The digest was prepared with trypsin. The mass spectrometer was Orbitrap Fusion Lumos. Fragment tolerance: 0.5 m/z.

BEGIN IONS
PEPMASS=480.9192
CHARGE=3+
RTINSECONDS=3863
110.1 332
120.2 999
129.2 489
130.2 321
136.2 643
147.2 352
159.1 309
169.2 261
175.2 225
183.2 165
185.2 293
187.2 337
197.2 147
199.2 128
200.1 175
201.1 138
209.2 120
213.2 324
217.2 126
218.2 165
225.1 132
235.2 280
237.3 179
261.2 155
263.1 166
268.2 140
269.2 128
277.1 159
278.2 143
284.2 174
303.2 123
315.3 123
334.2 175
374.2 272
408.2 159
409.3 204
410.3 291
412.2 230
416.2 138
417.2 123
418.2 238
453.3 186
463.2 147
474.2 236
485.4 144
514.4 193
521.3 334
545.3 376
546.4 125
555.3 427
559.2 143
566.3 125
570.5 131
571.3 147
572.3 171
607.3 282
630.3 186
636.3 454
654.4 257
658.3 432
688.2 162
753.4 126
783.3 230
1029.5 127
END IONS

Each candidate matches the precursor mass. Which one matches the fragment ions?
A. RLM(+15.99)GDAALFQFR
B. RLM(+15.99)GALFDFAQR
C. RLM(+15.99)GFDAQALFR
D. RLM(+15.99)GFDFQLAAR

B. The counts of b and y ions that match are 6 for A, 14 for B, 7 for C and 7 for D.

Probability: 99%
Fragment matches: 175.2 -> y(1) +R, 303.2 -> y(2) +Q, 374.2 -> y(3) +A, 521.3 -> y(4) +F, 261.2 -> y(4)++, 636.3 -> y(5) +D, 783.3 -> y(6) +F, 209.2 -> b(3)++ +RLM(+15.99), 474.2 -> b(4) +G, 545.3 -> b(5) +A, 658.3 -> b(6) +L, 129.2 -> a(1), 120.2 -> Imm-F, 546.4 -> b(5) 13C